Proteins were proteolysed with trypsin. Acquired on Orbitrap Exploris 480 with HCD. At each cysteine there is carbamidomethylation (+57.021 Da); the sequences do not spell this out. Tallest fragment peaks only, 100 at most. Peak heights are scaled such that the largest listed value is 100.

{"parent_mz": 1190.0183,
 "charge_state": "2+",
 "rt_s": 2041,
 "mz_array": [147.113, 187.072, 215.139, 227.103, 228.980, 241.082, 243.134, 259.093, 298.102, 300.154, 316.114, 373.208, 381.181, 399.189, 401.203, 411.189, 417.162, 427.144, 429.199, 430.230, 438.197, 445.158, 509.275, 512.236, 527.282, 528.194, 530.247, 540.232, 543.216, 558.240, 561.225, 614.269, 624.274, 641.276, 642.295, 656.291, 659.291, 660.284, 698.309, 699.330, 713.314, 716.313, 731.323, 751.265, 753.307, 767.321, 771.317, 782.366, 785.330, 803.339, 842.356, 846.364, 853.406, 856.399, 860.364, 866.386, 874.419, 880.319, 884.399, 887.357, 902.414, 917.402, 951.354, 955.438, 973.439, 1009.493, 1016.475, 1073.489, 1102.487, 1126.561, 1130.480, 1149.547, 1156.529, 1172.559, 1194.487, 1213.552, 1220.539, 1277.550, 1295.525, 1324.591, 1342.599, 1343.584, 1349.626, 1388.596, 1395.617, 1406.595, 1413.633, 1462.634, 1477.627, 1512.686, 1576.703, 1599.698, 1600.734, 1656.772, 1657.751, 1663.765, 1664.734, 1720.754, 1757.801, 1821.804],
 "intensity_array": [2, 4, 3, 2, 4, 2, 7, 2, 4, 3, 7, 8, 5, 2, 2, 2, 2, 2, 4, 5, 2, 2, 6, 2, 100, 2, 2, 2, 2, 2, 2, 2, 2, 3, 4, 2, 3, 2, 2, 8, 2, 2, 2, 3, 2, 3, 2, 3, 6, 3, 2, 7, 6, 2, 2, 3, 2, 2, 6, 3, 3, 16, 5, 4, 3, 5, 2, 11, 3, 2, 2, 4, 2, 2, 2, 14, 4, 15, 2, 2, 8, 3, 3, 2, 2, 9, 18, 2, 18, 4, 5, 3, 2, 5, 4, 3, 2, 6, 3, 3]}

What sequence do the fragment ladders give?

The neutral mass calculated from the precursor m/z 1190.0183 and charge 2+ is 2378.022 Da.

y series, C-terminal end first, starting from the mass of water plus a proton (19.018):
y1 147.113: +128.095 = K
y3 373.208: +226.095 = a gap consistent with E + P
y4 430.230: +57.022 = G
y5 527.282: +97.052 = P
y7 699.330: +172.048 = a gap consistent with D + G
y8 846.364: +147.034 = M(+15.99)
y9 917.402: +71.038 = A
y10 1016.475: +99.073 = V
y11 1073.489: +57.014 = G
y12 1220.539: +147.050 = M(+15.99)
y13 1277.550: +57.011 = G
y14 1406.595: +129.045 = E
y15 1477.627: +71.032 = A
y16 1576.703: +99.076 = V
y18 1720.754: +144.051 = a gap consistent with G + S
y19 1821.804: +101.050 = T
MH+ exceeds the last y ion by 557.23, corresponding to a gap of unknown composition

b ladder as read from the N-terminus, with a proton (1.007) as the base:
b2 243.134: +242.127 = a gap consistent with E + L/I, or K + N
b3 300.154: +57.020 = G
b4 429.199: +129.045 = E
b5 558.240: +129.041 = E
b6 659.291: +101.051 = T
b7 716.313: +57.022 = G
b8 803.339: +87.026 = S
b9 902.414: +99.075 = V
b10 973.439: +71.025 = A
b11 1102.487: +129.048 = E
b(n) 1462.634: +360.147 = a gap of unknown composition

Sequence with mass gaps: [242.127 Da]GEETGSVAEGM[+15.9949]GVAM[+15.9949][172.048 Da]PG[226.095 Da]K.

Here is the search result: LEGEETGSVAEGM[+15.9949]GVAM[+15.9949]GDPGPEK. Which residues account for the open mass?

LE accounts for the 242.127 gap (calc. 242.127).
GD accounts for the 172.048 gap (calc. 172.048).
PE accounts for the 226.095 gap (calc. 226.095).
The peptide's calculated mass is 2378.025 Da.

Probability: 99%
Ion assignments:
* 147.113 = y1
* 187.072 = int. EG
* 215.139 = a2
* 227.103 = int. PE
* 241.082 = int. EE-18
* 243.134 = b2
* 259.093 = int. EE
* 298.102 = int. EGE-18
* 300.154 = b3
* 316.114 = int. EGE
* 373.208 = y3
* 401.203 = a4
* 411.189 = b4-18
* 417.162 = int. GEET
* 429.199 = b4
* 430.230 = y4
* 445.158 = int. EGEE
* 509.275 = y5-18
* 527.282 = y5
* 530.247 = a5
* 540.232 = b5-18
* 558.240 = b5
* 641.276 = b6-18
* 659.291 = b6
* 698.309 = b7-18
* 699.330 = y7
* 716.313 = b7
* 782.366 = y8-64
* 785.330 = b8-18
* 803.339 = b8
* 846.364 = y8
* 853.406 = y9-64
* 874.419 = a9
* 884.399 = b9-18
* 902.414 = b9
* 917.402 = y9
* 955.438 = b10-18
* 973.439 = b10
* 1009.493 = y11-64
* 1016.475 = y10
* 1073.489 = y11
* 1102.487 = b11
* 1156.529 = y12-64
* 1213.552 = y13-64
* 1220.539 = y12
* 1277.550 = y13
* 1342.599 = y14-64
* 1388.596 = y14-18
* 1406.595 = y14
* 1413.633 = y15-64
* 1462.634 = b15
* 1477.627 = y15
* 1576.703 = y16
* 1720.754 = y18
* 1757.801 = y19-64
* 1821.804 = y19